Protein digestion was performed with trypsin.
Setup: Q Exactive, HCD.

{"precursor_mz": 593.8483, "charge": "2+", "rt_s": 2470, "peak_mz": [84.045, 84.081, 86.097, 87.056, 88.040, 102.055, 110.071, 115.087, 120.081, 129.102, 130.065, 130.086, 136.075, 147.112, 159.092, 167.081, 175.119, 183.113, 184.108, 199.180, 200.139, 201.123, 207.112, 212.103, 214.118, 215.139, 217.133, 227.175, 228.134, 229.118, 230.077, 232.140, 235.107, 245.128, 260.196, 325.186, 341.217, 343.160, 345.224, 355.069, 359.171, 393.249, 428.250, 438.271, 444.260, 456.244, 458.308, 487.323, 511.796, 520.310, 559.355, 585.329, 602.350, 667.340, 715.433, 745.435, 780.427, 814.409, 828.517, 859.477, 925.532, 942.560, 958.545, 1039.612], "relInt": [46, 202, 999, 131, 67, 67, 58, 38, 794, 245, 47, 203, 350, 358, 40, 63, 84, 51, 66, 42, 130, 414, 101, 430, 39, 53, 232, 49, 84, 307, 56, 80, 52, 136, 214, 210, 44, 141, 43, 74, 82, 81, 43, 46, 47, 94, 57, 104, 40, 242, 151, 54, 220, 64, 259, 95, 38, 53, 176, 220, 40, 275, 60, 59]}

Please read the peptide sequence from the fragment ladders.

Precursor neutral mass is 1185.682 Da (m/z 593.8483, charge state 2+).

y ladder, starting at 19.018 for water plus a proton, read from the C-terminus:
y1 147.112: +128.094 = K
y2 260.196: +113.084 = L/I
y4 487.323: +227.127 = a gap consistent with A + R, or L/I + N, or Q + V
y5 602.350: +115.027 = D
y6 715.433: +113.083 = L/I
y7 828.517: +113.084 = L/I
y8 942.560: +114.043 = N
y9 1039.612: +97.052 = P
Delta (MH+ - last y): 147.08 = F

Series: b; read from: N-terminus; start: a proton (1.007):
b2 245.128: +244.121 = a gap consistent with F + P, or L/I + M
b3 359.171: +114.043 = N
b 814.409: +455.238 = a stretch of undetermined residues
MH+ less water exceeds the last b ion by 354.27, corresponding to a stretch of undetermined residues

Joining the ladders at b 814.409 and y 487.323: 114.04 = N
Joining the ladders at b 814.409 and y 260.196: 113.09 = L/I

The peptide FPNLIDNILK is the match, with a theoretical mass of 1185.676 Da. These steps cannot tell L from I.

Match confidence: 0.90
Peak assignments: 84.081 [K-NH3 immonium], 86.097 [L/I immonium], 87.056 [N immonium], 88.040 [D immonium], 120.081 [F immonium], 129.102 [y1-H2O], 130.086 [y1-NH3], 147.112 [y1], 184.108 [internal-PN-CO], 199.180 [internal-LI-CO], 200.139 [internal-NL-CO], 201.123 [internal-ID-CO], 212.103 [internal-PN], 217.133 [a2], 227.175 [internal-LI], 228.134 [internal-NL], 229.118 [internal-ID], 230.077 [internal-DN], 245.128 [b2], 260.196 [y2], 325.186 [internal-PNL], 341.217 [internal-NLI], 343.160 [internal-IDN], 359.171 [b3], 438.271 [internal-PNLI], 456.244 [internal-NLID], 487.323 [y4], 511.796 [y9-NH3^2], 520.310 [y9^2], 602.350 [y5], 667.340 [internal-PNLIDN], 715.433 [y6], 814.409 [b7], 828.517 [y7], 925.532 [y8-NH3], 942.560 [y8], 1039.612 [y9]